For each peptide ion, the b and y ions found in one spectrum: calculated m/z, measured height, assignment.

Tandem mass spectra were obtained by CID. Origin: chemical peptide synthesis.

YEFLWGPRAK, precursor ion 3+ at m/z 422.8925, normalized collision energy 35
147.113 17 y(1)
218.150 2 y(2)
236.156 14 y(4)^2
293.113 266 b(2)
357.706 91 y(6)^2
374.251 2 y(3)
414.248 137 y(7)^2
440.182 18 b(3)
471.304 19 y(4)
487.782 999 y(8)^2
525.264 9 b(8)^2
528.325 39 y(5)
552.303 182 y(9)^2
553.266 196 b(4)
560.782 11 b(9)^2
714.405 36 y(6)
739.345 5 b(5)
796.366 1 b(6)
827.489 1 y(7)
893.419 1 b(7)

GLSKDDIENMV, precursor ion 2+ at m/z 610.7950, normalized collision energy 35
171.113 1 b(2)
249.127 161 y(2)
251.137 3 b(5)^2
258.145 27 b(3)
363.170 70 y(3)
365.193 15 b(7)^2
386.240 59 b(4)
482.226 31 y(8)^2
486.735 379 b(9)^2
492.212 137 y(4)
501.267 27 b(5)
525.742 111 y(9)^2
552.255 999 b(10)^2
582.284 135 y(10)^2
616.294 20 b(6)
720.323 2 y(6)
729.378 324 b(7)
835.350 10 y(7)
858.420 216 b(8)
963.445 17 y(8)
972.463 413 b(9)
1050.477 64 y(9)
1103.504 81 b(10)

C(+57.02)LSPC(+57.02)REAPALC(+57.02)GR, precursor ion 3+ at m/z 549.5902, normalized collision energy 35
175.119 12 y(1)
232.140 7 y(2)
253.131 7 y(4)^2
274.122 142 b(2)
337.176 480 y(6)^2
361.154 125 b(3)
372.695 20 y(7)^2
387.673 17 b(6)^2
392.171 48 y(3)
437.216 20 y(8)^2
452.194 100 b(7)^2
458.207 31 b(4)
487.713 748 b(8)^2
505.255 99 y(4)
515.267 73 y(9)^2
536.239 48 b(9)^2
571.758 62 b(10)^2
576.292 64 y(5)
595.282 20 y(10)^2
618.237 20 b(5)
628.300 42 b(11)^2
643.808 443 y(11)^2
673.345 618 y(6)
687.324 999 y(12)^2
708.315 25 b(12)^2
736.826 20 b(13)^2
743.866 13 y(13)^2
744.382 27 y(7)
774.339 9 b(6)
873.425 11 y(8)
903.381 10 b(7)
974.418 141 b(8)
1255.592 1 b(11)

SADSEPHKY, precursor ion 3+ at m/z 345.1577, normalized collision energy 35
159.076 98 b(2)
182.081 15 y(1)
224.121 1 y(3)^2
272.648 110 y(4)^2
274.103 14 b(3)
310.176 15 y(2)
337.169 3 y(5)^2
361.135 2 b(4)
362.648 2 b(7)^2
380.685 47 y(6)^2
426.696 14 b(8)^2
438.198 999 y(7)^2
447.235 3 y(3)
473.717 102 y(8)^2
490.178 11 b(5)
544.288 20 y(4)
673.330 2 y(5)
724.290 1 b(7)
760.362 1 y(6)
875.389 1 y(7)

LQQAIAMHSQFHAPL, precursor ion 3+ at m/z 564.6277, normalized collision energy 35
229.155 68 y(2)
242.150 104 b(2)
292.663 1 y(5)^2
300.192 14 y(3)
370.208 24 b(3)
400.208 1 y(7)^2
437.251 4 y(4)
441.246 14 b(4)
447.237 5 b(8)^2
468.738 12 y(8)^2
490.753 2 b(9)^2
534.258 19 y(9)^2
554.330 18 b(5)
569.777 9 y(10)^2
584.319 5 y(5)
625.367 4 b(6)
626.319 83 y(11)^2
628.316 3 b(11)^2
661.837 203 y(12)^2
696.846 48 b(12)^2
712.378 2 y(6)
725.867 999 y(13)^2
732.364 185 b(13)^2
756.407 2 b(7)
780.891 3 b(14)^2
789.896 19 y(14)^2
799.410 15 y(7)
893.466 1 b(8)
936.469 5 y(8)
980.498 1 b(9)
1067.509 2 y(9)
1108.557 1 b(10)
1138.546 3 y(10)
1251.630 1 y(11)
1255.625 2 b(11)

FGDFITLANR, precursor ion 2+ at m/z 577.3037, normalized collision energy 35
175.119 86 y(1)
205.097 77 b(2)
289.162 236 y(2)
320.124 466 b(3)
344.211 46 y(6)^2
360.199 610 y(3)
467.193 459 b(4)
473.283 551 y(4)
475.259 102 y(8)^2
574.331 69 y(5)
580.277 5 b(5)
681.324 217 b(6)
687.415 999 y(6)
794.408 282 b(7)
834.483 305 y(7)
865.445 454 b(8)
949.510 189 y(8)
979.488 40 b(9)
1006.532 129 y(9)

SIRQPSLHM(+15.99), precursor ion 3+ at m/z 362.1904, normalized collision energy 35
152.060 1 y(2)^2
166.053 92 y(1)
179.116 3 b(3)^2
201.123 122 b(2)
208.602 1 y(3)^2
243.145 62 b(4)^2
252.118 4 y(4)^2
291.672 42 b(5)^2
300.644 176 y(5)^2
303.112 21 y(2)
335.188 178 b(6)^2
357.224 17 b(3)
391.730 5 b(7)^2
416.196 95 y(3)
442.724 999 y(7)^2
460.259 43 b(8)^2
485.283 135 b(4)
499.266 30 y(8)^2
503.228 44 y(4)
582.336 8 b(5)
600.281 45 y(5)
669.368 3 b(6)
728.340 1 y(6)
782.452 1 b(7)

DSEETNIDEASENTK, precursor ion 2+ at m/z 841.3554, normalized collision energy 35
248.160 20 y(2)
332.109 23 b(3)
362.203 40 y(3)
447.196 11 y(8)^2
461.151 72 b(4)
491.246 104 y(4)
503.738 10 y(9)^2
560.759 63 y(10)^2
562.199 70 b(5)
578.278 396 y(5)
611.283 12 y(11)^2
649.315 220 y(6)
676.242 77 b(6)
740.326 74 y(13)^2
778.358 191 y(7)
783.842 42 y(14)^2
789.326 514 b(7)
893.385 999 y(8)
904.353 113 b(8)
1006.469 234 y(9)
1033.396 62 b(9)
1104.433 205 b(10)
1120.512 295 y(10)
1191.465 170 b(11)
1221.559 243 y(11)
1320.507 46 b(12)
1434.550 23 b(13)

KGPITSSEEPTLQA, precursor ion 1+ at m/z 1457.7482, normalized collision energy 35
432.245 3 y(4)
497.308 23 b(5)
529.298 80 y(5)
584.340 40 b(6)
658.341 14 y(6)
671.372 34 b(7)
787.383 8 y(7)
800.415 194 b(8)
874.415 9 y(8)
929.457 999 b(9)
961.447 16 y(9)
1026.510 39 b(10)
1062.495 28 y(10)
1127.558 120 b(11)
1175.579 2 y(11)
1240.642 807 b(12)
1272.632 74 y(12)
1329.653 261 y(13)
1368.701 844 b(13)

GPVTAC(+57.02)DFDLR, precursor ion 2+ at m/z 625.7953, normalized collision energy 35
175.119 3 y(1)
254.150 133 b(3)
288.203 454 y(2)
333.166 1 y(5)^2
355.198 109 b(4)
403.230 90 y(3)
413.182 15 y(6)^2
426.235 132 b(5)
448.700 11 y(7)^2
499.224 38 y(8)^2
548.758 50 y(9)^2
550.298 139 y(4)
586.265 43 b(6)
597.285 49 y(10)^2
665.325 166 y(5)
701.292 87 b(7)
825.356 834 y(6)
848.361 62 b(8)
896.393 632 y(7)
963.388 502 b(9)
997.441 999 y(8)
1076.472 41 b(10)
1096.509 109 y(9)

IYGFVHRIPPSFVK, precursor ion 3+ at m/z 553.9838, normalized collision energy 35
197.128 2 y(3)^2
240.644 2 y(4)^2
246.181 2 y(2)
277.155 53 b(2)
289.171 2 y(5)^2
334.176 13 b(3)
337.697 27 y(6)^2
359.190 1 b(6)^2
393.250 3 y(3)
394.239 3 y(7)^2
437.240 46 b(7)^2
472.290 26 y(8)^2
480.282 43 y(4)
481.245 16 b(4)
493.782 72 b(8)^2
540.819 45 y(9)^2
542.309 48 b(9)^2
577.334 18 y(5)
580.313 5 b(5)
590.353 52 y(10)^2
590.835 52 b(10)^2
634.351 5 b(11)^2
663.888 34 y(11)^2
674.387 91 y(6)
692.398 999 y(12)^2
707.885 16 b(12)^2
717.372 27 b(6)
757.419 36 b(13)^2
773.930 347 y(13)^2
787.471 8 y(7)
873.473 6 b(7)
943.572 2 y(8)
986.557 8 b(8)
1080.631 1 y(9)
1179.700 1 y(10)
1180.663 1 b(10)
1267.695 1 b(11)

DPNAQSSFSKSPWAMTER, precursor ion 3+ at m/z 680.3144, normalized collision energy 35
203.108 4 y(3)^2
213.087 45 b(2)
304.147 34 y(5)^2
304.162 34 y(2)
327.130 75 b(3)
397.187 51 y(6)^2
398.167 264 b(4)
405.209 101 y(3)
445.713 688 y(7)^2
489.229 201 y(8)^2
526.226 241 b(5)
531.746 106 b(10)^2
536.250 278 y(4)
553.277 120 y(9)^2
575.262 379 b(11)^2
596.793 217 y(10)^2
607.287 491 y(5)
613.258 250 b(6)
623.789 205 b(12)^2
670.327 169 y(11)^2
700.290 98 b(7)
713.843 344 y(12)^2
716.828 219 b(13)^2
752.347 211 b(14)^2
757.359 946 y(13)^2
793.366 284 y(6)
817.867 57 b(15)^2
821.388 722 y(14)^2
847.358 163 b(8)
856.907 999 y(15)^2
890.419 772 y(7)
913.928 571 y(16)^2
934.390 182 b(9)
962.455 56 y(17)^2
977.451 257 y(8)
1062.485 125 b(10)
1105.546 13 y(9)
1149.517 175 b(11)
1192.578 9 y(10)
1246.570 7 b(12)
1339.646 2 y(11)